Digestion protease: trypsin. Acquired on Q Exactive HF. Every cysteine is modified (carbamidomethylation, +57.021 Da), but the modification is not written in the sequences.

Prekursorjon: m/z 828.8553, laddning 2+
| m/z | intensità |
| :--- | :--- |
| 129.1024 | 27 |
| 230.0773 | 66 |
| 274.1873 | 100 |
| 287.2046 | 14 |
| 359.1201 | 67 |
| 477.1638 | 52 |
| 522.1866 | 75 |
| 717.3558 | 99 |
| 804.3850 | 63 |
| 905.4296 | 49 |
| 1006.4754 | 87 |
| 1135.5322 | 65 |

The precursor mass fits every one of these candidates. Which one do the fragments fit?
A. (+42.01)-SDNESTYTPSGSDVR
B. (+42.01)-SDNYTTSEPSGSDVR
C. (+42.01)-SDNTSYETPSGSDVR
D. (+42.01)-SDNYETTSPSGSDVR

The answer is D.

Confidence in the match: secure, 99%
Ions assigned: 230.0773 [int. DN] | 274.1873 [y2] | 359.1201 [b3] | 522.1866 [b4] | 717.3558 [y7] | 804.3850 [y8] | 905.4296 [y9] | 1006.4754 [y10] | 1135.5322 [y11]